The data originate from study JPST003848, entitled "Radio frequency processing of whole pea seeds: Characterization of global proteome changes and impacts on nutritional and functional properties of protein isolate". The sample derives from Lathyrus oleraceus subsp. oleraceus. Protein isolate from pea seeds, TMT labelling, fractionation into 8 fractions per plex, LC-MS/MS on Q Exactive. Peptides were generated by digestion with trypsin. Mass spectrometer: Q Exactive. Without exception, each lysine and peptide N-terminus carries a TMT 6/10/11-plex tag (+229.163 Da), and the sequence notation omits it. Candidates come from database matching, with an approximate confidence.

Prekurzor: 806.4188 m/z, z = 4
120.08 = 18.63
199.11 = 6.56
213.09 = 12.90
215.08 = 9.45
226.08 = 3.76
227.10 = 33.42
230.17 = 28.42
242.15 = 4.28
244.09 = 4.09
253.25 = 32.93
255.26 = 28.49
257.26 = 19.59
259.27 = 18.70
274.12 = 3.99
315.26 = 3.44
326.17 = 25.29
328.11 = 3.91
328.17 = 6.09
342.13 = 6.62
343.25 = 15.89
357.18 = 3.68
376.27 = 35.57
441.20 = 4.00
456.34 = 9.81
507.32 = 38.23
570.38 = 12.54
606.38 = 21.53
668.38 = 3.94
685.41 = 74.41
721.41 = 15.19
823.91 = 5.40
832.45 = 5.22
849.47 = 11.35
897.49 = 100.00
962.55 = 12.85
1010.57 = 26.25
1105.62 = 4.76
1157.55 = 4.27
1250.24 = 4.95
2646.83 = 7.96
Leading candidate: ILNDPDLMTAFSDPEVMAALQDVMK 99%
Modified residues: only the fixed ones; Theoretical neutral mass: 3221.6428 Da; Error: +1.0 ppm; Bond coverage: 12 of 24; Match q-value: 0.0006; From protein: STI1 domain-containing protein (KIW84_042089, A0A9D4XES0); Protein's organism: Pisum sativum; Observed mass: 3221.646 Da; Order not fixed by the main ion series: P5-D6, M8-A19
Marked peaks:
* 120.08 = immonium F
* 199.11 = PE-CO internal
* 213.09 = DP internal
* 227.10 = PE internal
* 230.17 = intact tag
* 242.15 = LQ internal
* 244.09 = QD internal
* 274.12 = MAA internal
* 315.26 = a1
* 326.17 = PDL internal
* 328.11 = DPD internal
* 342.13 = DPE internal
* 343.25 = b1
* 357.18 = LQD internal
* 376.27 = y1
* 441.20 = DPDL internal
* 456.34 = b2
* 507.32 = y2
* 570.38 = b3
* 606.38 = y3
* 668.38 = b4-NH3
* 685.41 = b4
* 721.41 = y4
* 832.45 = y5-NH3
* 849.47 = y5
* 897.49 = b6
* 962.55 = y6
* 1010.57 = b7